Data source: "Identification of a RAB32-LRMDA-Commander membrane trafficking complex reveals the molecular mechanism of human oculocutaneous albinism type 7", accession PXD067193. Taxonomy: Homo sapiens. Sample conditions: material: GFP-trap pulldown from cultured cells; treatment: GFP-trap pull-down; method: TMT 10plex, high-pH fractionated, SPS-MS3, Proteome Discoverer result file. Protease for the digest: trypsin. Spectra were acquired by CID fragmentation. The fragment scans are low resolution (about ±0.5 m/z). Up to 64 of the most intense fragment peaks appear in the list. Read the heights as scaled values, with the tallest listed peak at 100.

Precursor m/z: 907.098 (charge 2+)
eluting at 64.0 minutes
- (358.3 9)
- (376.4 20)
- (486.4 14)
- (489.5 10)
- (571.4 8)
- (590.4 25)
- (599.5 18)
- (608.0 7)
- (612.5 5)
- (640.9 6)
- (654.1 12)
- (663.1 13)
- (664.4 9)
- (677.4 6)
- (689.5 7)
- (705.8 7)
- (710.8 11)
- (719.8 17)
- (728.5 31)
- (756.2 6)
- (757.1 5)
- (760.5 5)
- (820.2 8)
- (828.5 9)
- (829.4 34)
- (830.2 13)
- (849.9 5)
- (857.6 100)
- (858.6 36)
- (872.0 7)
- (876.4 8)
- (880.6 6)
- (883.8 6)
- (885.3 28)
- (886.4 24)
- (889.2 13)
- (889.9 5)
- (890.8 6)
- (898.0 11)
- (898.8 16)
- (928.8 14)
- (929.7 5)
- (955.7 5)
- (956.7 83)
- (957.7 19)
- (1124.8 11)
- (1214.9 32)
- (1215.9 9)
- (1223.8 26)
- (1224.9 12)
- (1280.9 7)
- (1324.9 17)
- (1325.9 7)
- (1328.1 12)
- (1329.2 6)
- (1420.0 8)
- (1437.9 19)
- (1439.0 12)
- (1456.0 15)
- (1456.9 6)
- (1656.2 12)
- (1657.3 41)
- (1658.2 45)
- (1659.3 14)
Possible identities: {"(tmt)-QQIK(tmt)PAVTIK(tmt)": "very high"}
Formula: C75[13C]12H152N17[15N]3O20
Monoisotopic mass: 1812.1805 Da
Share of listed intensity explained: 62%
Bond coverage: 9 of 9
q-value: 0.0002
Species: Homo sapiens
Precursor neutral mass: 1812.181 Da
Matched peaks:
- (358.3 9) "b1"
- (376.4 20) "y1"
- (486.4 14) "b2"
- (489.5 10) "y2"
- (571.4 8) "a3"
- (590.4 25) "y3"
- (599.5 18) "b3"
- (608.0 7) "y7++"
- (612.5 5) "b7++"
- (640.9 6) "?"
- (654.1 12) "?"
- (663.1 13) "b8++"
- (664.4 9) "?"
- (677.4 6) "?"
- (689.5 7) "y4"
- (705.8 7) "?"
- (710.8 11) "?"
- (719.8 17) "b9++ or y9-H2O++"
- (728.5 31) "y9++"
- (756.2 6) "?"
- (757.1 5) "?"
- (760.5 5) "y5"
- (820.2 8) "?"
- (828.5 9) "?"
- (829.4 34) "?"
- (830.2 13) "?"
- (849.9 5) "?"
- (857.6 100) "y6"
- (858.6 36) "y6 M+1"
- (872.0 7) "?"
- (876.4 8) "?"
- (880.6 6) "?"
- (883.8 6) "?"
- (885.3 28) "?"
- (886.4 24) "?"
- (889.2 13) "?"
- (889.9 5) "?"
- (890.8 6) "?"
- (898.0 11) "precursor-H2O++"
- (898.8 16) "?"
- (928.8 14) "a4"
- (929.7 5) "?"
- (955.7 5) "?"
- (956.7 83) "b4"
- (957.7 19) "b4 M+1"
- (1124.8 11) "b6"
- (1214.9 32) "y7"
- (1215.9 9) "y7 M+1"
- (1223.8 26) "b7"
- (1224.9 12) "b7 M+1"
- (1280.9 7) "?"
- (1324.9 17) "b8"
- (1325.9 7) "b8 M+1"
- (1328.1 12) "y8"
- (1329.2 6) "y8 M+1"
- (1420.0 8) "b9-H2O"
- (1437.9 19) "b9"
- (1439.0 12) "?"
- (1456.0 15) "y9"
- (1456.9 6) "y9 M+1"
- (1656.2 12) "?"
- (1657.3 41) "?"
- (1658.2 45) "?"
- (1659.3 14) "?"